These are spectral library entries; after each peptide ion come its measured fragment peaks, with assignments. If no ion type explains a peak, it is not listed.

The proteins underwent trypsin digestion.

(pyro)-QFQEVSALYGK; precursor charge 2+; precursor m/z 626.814
101.071  293 Imm-Q | 120.081  54 Imm-F | 136.076  38 Imm-Y | 147.113  54 y(1) | 204.134  336 y(2) | 231.113  319 a(2)
258.110  297 internal-QE | 259.107  174 b(2) | 272.161  82 internal-SAL | 276.134  86 internal-FQ | 357.175  21 internal-QEV | 359.172  57 a(3)
367.198  474 y(3) | 387.167  691 b(3) | 435.225  33 internal-SALY | 480.277  179 y(4) | 516.209  442 b(4) | 551.322  191 y(5)
615.277  105 b(5) | 638.350  999 y(6) | 684.295  60 b(6)-H2O | 702.311  32 b(6) | 737.419  519 y(7) | 755.335  49 b(7)-H2O
848.455  85 y(8)-H2O | 866.461  442 y(8) | 976.512  186 y(9)-H2O | 977.493  61 y(9)-NH3
Reliability: 99%

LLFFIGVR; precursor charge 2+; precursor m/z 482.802
120.080  255 Imm-F | 175.119  75 y(1) | 199.182  428 a(2) | 227.175  196 b(2) | 233.165  53 internal-LF-CO | 261.161  46 internal-LF
267.148  80 internal-FF-CO | 295.146  56 internal-FF | 314.184  41 y(3)-NH3 | 331.208  102 y(3) | 444.294  188 y(4) | 591.361  347 y(5)
738.433  999 y(6) | 851.516  129 y(7)
Reliability: 99%